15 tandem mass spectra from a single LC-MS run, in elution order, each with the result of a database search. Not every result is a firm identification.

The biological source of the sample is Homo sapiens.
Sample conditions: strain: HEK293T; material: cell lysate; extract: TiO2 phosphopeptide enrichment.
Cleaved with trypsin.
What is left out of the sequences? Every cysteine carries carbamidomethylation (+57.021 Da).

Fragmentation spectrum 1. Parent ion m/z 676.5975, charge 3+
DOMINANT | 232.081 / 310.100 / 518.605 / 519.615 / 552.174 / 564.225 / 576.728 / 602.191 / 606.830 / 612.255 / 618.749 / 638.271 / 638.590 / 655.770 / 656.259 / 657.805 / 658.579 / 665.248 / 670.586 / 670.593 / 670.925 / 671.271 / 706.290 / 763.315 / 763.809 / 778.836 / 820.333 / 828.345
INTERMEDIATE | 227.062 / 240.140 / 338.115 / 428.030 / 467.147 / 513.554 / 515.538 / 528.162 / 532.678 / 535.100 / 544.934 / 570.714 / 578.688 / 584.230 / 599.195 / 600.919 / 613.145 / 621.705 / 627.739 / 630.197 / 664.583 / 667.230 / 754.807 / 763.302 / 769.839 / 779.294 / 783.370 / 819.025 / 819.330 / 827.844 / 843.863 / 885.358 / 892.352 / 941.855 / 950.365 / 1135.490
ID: EDEENTSAADHS[Phospho]EEEKK
Estimated probability: 85%
Other candidates: anything else 15%
Chemical formula: C76H119N22O41P; Cleavages seen: 7 of 16
Assigned peaks: 227.062 (b2-H2O), 576.728 (y9++), 599.195 (b5-H2O), 612.255 (y10++), 655.770 (y11++), 670.593 (prec-H2O+++), 670.925 (prec-NH3+++), 706.290 (y12++), 754.807 (y13-NH3++), 763.315 (y13++), 778.836 (y14-H3PO4++), 819.330 (y14-NH3++), 827.844 (y14++), 892.352 (y15++)

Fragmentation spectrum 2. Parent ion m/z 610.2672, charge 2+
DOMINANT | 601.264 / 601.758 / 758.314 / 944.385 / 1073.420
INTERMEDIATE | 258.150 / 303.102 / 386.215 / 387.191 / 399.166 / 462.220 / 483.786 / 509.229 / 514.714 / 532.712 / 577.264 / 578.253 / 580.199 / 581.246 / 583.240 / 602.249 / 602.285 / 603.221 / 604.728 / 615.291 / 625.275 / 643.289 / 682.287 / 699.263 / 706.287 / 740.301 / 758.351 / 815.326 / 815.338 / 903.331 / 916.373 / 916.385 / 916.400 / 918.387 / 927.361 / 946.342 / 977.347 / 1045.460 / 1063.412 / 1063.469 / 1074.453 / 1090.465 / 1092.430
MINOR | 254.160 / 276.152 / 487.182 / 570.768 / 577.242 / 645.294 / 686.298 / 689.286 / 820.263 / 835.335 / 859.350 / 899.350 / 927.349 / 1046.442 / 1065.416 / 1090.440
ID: RPMEEDGEEK
Estimated probability: 99%
Chemical formula: C48H78N14O21S; Cleavages seen: 9 of 9
Assigned peaks: 254.160 (b2), 258.150 (y2-H2O), 276.152 (y2), 387.191 (y3-H2O), 399.166 (b7-H2O++), 462.220 (y4), 577.242 (y5), 601.264 (prec-H2O++), 601.758 (prec-NH3++), 615.291 (a5), 625.275 (b5-H2O), 643.289 (b5), 706.287 (y6), 740.301 (b6-H2O), 758.314 (b6), 815.338 (b7), 835.335 (y7), 916.385 (a8), 927.349 (b8-NH3), 944.385 (b8), 1063.412 (y9), 1073.420 (b9)

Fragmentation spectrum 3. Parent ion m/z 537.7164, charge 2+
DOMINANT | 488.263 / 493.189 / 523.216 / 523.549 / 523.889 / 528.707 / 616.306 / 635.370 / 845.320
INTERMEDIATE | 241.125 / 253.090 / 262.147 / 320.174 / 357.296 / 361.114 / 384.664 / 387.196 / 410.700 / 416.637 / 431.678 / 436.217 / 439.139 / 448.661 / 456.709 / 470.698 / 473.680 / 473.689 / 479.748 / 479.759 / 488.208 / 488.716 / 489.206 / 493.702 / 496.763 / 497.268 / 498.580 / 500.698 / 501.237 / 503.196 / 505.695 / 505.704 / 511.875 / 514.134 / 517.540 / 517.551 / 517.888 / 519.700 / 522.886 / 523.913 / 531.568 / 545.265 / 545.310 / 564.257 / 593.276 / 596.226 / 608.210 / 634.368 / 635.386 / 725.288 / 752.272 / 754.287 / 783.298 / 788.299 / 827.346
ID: AGTGY[Phospho]ASPDR
Estimated probability: 85%
Other candidates: AGTGYAS[Phospho]PDR 5%
Positional isomers that this scan does not fully resolve.
Chemical formula: C41H64N13O19P; Cleavages seen: 5 of 9
Assigned peaks (best match): 387.196 (y3), 473.689 (y8++), 493.189 (y9-H2O++), 528.707 (prec-H2O++), 545.265 (y5), 788.299 (y6), 845.320 (y7)

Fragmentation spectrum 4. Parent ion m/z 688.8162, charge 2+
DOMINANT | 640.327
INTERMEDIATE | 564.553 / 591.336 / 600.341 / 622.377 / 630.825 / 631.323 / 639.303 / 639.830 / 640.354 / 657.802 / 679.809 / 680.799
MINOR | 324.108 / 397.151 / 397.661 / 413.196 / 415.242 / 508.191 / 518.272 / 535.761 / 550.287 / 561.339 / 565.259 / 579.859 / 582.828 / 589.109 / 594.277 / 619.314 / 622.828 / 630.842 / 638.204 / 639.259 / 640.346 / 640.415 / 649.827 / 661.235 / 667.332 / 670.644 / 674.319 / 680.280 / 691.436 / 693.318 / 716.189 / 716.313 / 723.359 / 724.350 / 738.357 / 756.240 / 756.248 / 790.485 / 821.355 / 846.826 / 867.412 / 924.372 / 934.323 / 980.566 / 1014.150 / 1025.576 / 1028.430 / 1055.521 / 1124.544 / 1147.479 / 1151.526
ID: KTS[Phospho]LETSNSTTK
Estimated probability: 70%
Other candidates: KT[Phospho]SLETSNSTTK 15%; anything else 15%
Positional isomers that this scan does not fully resolve.
Assigned peaks (best match): 397.151 (b3), 550.287 (y5), 619.314 (y6-H2O), 639.830 (prec-H3PO4++), 679.809 (prec-H2O++), 738.357 (y7), 867.412 (y8), 924.372 (b8-NH3), 1028.430 (b9), 1147.479 (y10)

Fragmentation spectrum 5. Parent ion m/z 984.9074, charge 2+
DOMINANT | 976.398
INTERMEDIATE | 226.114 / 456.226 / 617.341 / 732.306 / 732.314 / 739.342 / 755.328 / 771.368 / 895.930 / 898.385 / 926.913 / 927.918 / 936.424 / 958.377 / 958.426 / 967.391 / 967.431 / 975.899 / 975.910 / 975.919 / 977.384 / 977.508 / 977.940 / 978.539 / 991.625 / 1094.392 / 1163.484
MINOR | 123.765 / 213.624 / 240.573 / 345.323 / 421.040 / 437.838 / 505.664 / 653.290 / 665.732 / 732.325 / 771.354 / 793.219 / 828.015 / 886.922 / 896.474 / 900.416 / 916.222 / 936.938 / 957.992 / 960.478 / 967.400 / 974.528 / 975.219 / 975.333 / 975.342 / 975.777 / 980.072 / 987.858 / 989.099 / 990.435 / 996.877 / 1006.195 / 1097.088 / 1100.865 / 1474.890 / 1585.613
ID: QPASAQSTPSTT[Phospho]PHSS[Phospho]PK
Estimated probability: 20%
Other candidates: QPASAQSTPS[Phospho]TTPHSS[Phospho]PK 15%; QPASAQSTPSTT[Phospho]PHS[Phospho]SPK 5%; QPASAQSTPST[Phospho]TPHSS[Phospho]PK 5%; anything else 55%
Positional isomers that this scan does not fully resolve.
Assigned peaks (best match): 226.114 (b2), 653.290 (b7-NH3), 732.306 (y6), 771.368 (b8), 975.899 (prec-H2O++), 976.398 (prec-NH3++), 1585.613 (y14)

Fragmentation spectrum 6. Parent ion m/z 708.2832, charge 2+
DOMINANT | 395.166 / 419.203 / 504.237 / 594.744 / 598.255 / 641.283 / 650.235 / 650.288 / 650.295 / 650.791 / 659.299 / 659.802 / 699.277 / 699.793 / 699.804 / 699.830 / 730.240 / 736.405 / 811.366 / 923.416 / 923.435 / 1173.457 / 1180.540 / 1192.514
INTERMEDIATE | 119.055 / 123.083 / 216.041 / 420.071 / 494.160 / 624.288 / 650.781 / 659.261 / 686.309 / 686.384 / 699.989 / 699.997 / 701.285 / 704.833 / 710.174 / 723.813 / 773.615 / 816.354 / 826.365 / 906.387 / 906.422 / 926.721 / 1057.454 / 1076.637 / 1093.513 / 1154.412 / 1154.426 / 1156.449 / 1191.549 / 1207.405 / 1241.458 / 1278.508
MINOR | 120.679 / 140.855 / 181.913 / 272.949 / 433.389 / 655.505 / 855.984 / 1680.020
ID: HSST[Phospho]PNSSEFSR
Estimated probability: 40%
Other candidates: HS[Phospho]STPNSSEFSR 35%; HSS[Phospho]TPNSSEFSR 10%
Positional isomers that this scan does not fully resolve.
Assigned peaks (best match): 395.166 (b4-H3PO4), 659.299 (prec-H3PO4++), 659.802 (prec-H3PO4++ isotope), 699.277 (prec-H2O++), 826.365 (y7), 906.387 (y8-NH3), 923.416 (y8), 1154.412 (b10), 1173.457 (y10-H2O), 1180.540 (y11-H3PO4), 1241.458 (b11), 1278.508 (y11)

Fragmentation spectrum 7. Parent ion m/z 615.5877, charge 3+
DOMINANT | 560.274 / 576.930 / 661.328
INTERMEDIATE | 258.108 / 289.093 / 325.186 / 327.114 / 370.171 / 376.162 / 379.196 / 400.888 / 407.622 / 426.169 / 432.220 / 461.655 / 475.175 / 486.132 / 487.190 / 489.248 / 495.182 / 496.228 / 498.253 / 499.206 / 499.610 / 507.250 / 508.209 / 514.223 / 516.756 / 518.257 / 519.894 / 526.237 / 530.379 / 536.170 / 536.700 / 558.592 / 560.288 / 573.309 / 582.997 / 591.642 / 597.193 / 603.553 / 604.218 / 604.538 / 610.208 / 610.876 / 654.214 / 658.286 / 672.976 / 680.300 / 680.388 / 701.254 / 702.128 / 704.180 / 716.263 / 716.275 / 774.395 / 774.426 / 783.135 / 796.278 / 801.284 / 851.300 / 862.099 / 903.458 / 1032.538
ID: T[Phospho]ASQEGCQELTQEQR
Estimated probability: 50%
Other candidates: TAS[Phospho]QEGCQELTQEQR 45%
Positional isomers that this scan does not fully resolve.
Assigned peaks (best match): 370.171 (b4-H3PO4), 379.196 (y6-NH3++), 432.220 (y3), 507.250 (y8-H2O++), 560.274 (y4), 597.193 (b5), 654.214 (b6), 661.328 (y5), 680.300 (y11-H2O++), 716.263 (b7-H3PO4), 903.458 (y7)

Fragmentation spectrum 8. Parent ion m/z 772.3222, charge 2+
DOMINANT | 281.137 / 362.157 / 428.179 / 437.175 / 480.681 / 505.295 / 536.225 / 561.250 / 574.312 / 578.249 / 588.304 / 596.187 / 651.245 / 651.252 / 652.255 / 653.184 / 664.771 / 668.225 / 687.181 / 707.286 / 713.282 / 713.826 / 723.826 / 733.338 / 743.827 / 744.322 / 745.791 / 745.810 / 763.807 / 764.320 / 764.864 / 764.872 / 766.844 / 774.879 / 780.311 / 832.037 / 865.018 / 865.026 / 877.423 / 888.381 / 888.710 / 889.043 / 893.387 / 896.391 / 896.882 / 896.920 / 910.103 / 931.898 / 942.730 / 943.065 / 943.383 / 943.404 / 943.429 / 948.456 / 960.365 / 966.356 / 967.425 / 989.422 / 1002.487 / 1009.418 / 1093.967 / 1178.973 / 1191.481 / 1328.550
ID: SQHY[Phospho]ALLDNSCR
Estimated probability: 90%
Chemical formula: C60H95N20O24PS; Cleavages seen: 7 of 11
Assigned peaks: 536.225 (y4), 596.187 (b4), 651.252 (y5), 664.771 (y10++), 763.807 (prec-NH3++), 780.311 (b6), 877.423 (y7), 893.387 (b7), 948.456 (y8), 1191.481 (y9), 1328.550 (y10)

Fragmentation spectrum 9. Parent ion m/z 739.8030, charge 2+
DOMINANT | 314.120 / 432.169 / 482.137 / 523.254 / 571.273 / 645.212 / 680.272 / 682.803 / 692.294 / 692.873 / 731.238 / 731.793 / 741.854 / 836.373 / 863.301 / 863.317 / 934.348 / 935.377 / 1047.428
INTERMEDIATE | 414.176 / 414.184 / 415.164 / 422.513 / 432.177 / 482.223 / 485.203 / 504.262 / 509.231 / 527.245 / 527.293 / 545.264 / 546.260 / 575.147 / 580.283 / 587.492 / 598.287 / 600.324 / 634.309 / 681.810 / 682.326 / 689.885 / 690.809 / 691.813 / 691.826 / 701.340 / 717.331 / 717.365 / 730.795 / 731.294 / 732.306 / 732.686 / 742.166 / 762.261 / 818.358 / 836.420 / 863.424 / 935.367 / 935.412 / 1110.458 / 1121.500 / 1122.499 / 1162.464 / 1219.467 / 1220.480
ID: TGTGDIATCYS[Phospho]PR
Estimated probability: 95%
Chemical formula: C57H92N17O25PS; Cleavages seen: 6 of 12
Assigned peaks: 432.169 (b5), 504.262 (y4-H3PO4), 527.245 (b6-H2O), 545.264 (b6), 598.287 (b7-H2O), 680.272 (y12-H2O++), 690.809 (prec-H3PO4++), 717.331 (b8), 730.795 (prec-H2O++), 731.294 (prec-NH3++), 762.261 (y5), 836.373 (y7-H3PO4), 863.317 (y6), 934.348 (y7), 1047.428 (y8), 1121.500 (y10-H3PO4), 1162.464 (y9), 1219.467 (y10)

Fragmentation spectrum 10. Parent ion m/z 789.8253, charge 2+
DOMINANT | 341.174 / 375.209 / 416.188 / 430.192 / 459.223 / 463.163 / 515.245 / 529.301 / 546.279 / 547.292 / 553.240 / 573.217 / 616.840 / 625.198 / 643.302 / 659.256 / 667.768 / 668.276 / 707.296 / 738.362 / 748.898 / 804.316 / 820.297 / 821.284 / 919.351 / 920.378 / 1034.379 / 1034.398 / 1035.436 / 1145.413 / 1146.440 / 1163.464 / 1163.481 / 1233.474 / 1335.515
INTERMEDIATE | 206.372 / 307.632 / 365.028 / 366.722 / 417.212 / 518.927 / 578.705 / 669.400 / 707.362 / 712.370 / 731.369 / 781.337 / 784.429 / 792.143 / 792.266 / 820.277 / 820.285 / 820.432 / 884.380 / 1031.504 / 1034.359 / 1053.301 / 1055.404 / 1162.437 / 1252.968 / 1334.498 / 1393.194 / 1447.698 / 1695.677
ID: MLTAQDVSY[Phospho]DEAR
Estimated probability: 90%
Chemical formula: C62H100N17O27PS; Cleavages seen: 6 of 12
Assigned peaks: 417.212 (b4), 659.256 (y11-NH3++), 667.768 (y11++), 668.276 (y11++ isotope), 820.285 (y6), 919.351 (y7), 1034.379 (y8), 1145.413 (y9-NH3), 1162.437 (y9), 1233.474 (y10)

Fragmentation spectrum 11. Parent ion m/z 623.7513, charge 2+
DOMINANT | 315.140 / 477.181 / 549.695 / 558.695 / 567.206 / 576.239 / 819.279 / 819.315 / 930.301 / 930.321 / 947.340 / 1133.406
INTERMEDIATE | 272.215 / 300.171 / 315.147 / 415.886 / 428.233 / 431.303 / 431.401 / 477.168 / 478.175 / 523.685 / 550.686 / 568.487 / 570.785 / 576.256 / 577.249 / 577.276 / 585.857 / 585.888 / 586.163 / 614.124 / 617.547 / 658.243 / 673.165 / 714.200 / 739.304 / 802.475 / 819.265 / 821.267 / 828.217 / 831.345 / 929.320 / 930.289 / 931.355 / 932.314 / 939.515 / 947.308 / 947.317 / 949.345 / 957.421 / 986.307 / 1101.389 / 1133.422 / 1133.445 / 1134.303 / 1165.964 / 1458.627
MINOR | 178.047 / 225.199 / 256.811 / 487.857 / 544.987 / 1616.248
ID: IWQY[Phospho]VY[Phospho]SK
Estimated probability: 98%
Chemical formula: C54H77N11O19P2; Cleavages seen: 5 of 7
Assigned peaks: 300.171 (b2), 428.233 (b3), 477.181 (y3), 558.695 (y7-NH3++), 567.206 (y7++), 576.239 (y4), 673.165 (Y[Phospho]VY[Phospho]S internal), 714.200 (QY[Phospho]VY[Phospho] internal), 819.279 (y5), 929.320 (y6-H2O), 930.301 (y6-NH3), 947.340 (y6), 1133.406 (y7)

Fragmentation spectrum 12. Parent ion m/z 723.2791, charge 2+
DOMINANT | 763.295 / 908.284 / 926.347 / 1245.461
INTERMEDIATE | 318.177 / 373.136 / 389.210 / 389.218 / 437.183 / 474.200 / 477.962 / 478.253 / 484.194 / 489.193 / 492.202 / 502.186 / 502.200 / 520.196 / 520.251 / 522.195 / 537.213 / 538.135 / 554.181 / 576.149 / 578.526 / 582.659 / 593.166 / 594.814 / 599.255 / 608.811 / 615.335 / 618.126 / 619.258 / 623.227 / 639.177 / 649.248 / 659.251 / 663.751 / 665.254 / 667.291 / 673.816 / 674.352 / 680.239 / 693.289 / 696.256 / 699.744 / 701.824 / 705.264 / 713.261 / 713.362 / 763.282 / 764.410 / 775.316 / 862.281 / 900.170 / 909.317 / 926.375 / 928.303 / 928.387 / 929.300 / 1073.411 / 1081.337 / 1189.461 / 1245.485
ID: EAGDFYY[Phospho]MAGNK
Estimated probability: 99%
Chemical formula: C61H85N14O23PS; Cleavages seen: 7 of 11
Assigned peaks: 318.177 (y3), 373.136 (b4), 389.218 (y4), 502.200 (b5-H2O), 520.196 (b5), 520.251 (y5), 537.213 (y8++), 538.135 (YY[Phospho]M internal), 623.227 (y10++), 665.254 (b6-H2O), 763.282 (y6), 908.284 (b7-H2O), 909.317 (y7-NH3), 926.347 (y7), 1073.411 (y8), 1245.461 (y10)

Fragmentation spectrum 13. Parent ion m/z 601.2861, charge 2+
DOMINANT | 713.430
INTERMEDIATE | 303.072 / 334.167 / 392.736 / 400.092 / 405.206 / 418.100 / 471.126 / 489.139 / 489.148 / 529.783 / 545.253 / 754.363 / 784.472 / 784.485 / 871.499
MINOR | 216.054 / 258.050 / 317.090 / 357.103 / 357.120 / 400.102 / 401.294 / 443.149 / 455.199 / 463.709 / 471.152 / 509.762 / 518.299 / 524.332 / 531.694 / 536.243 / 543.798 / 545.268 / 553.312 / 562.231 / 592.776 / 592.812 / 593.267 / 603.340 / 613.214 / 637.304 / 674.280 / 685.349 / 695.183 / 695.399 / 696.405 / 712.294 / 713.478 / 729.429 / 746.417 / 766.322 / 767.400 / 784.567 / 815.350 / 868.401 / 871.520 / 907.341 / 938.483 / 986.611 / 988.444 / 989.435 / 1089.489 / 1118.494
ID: SY[Phospho]SAPQSLLR
Estimated probability: 85%
Other candidates: S[Phospho]YSAPQSLLR 5%
Positional isomers that this scan does not fully resolve.
Chemical formula: C49H81N14O19P; Cleavages seen: 4 of 9
Assigned peaks (best match): 303.072 (a2), 392.736 (y7++), 400.092 (b3-H2O), 401.294 (y3), 418.100 (b3), 471.126 (b4-H2O), 489.139 (b4), 592.776 (prec-NH3++), 696.405 (y6-NH3), 713.430 (y6), 784.472 (y7), 871.499 (y8)

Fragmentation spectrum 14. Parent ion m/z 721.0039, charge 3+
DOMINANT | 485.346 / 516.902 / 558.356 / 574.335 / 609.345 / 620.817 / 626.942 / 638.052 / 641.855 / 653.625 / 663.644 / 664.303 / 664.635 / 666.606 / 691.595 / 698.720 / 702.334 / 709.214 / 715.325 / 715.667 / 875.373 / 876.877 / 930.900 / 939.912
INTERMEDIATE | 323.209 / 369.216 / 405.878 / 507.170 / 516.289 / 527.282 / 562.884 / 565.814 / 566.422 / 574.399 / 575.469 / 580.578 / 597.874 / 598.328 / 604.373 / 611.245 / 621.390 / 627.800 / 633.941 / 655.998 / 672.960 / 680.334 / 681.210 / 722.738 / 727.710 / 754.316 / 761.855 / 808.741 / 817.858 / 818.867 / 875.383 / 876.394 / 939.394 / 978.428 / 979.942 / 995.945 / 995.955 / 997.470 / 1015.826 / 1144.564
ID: GLLQDDAHPTLVTY[Phospho]ADHSK
Estimated probability: 55%
Other candidates: anything else 45%
Assigned peaks: 527.282 (b5), 715.325 (prec-NH3+++), 817.858 (y14++), 875.373 (y15++), 930.900 (y16-NH3++), 939.394 (y16++), 995.945 (y17++), 1144.564 (b11-NH3)

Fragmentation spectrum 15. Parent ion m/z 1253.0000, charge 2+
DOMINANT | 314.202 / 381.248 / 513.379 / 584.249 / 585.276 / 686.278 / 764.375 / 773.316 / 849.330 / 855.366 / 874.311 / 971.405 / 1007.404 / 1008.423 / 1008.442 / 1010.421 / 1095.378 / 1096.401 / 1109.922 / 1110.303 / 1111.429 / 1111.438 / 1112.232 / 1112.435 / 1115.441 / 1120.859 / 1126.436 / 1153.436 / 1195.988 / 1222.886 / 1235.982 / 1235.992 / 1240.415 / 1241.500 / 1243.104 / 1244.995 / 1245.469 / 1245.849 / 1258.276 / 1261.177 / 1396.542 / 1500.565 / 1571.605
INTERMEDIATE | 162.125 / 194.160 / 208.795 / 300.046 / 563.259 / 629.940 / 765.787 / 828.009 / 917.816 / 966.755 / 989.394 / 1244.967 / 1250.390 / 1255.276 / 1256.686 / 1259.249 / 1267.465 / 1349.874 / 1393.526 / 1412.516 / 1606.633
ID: TVIEY[Phospho]YSASNGEPDEDAYDMR
Estimated probability: 85%
Other candidates: TVIEYY[Phospho]SASNGEPDEDAYDMR 5%
Positional isomers that this scan does not fully resolve.
Chemical formula: C103H150N25O44PS; Cleavages seen: 7 of 20
Assigned peaks (best match): 314.202 (b3), 584.249 (y4), 686.278 (b5), 849.330 (b6), 989.394 (b8-H2O), 1007.404 (b8), 1096.401 (y18++), 1111.438 (y9), 1393.526 (y12-H2O), 1606.633 (b14)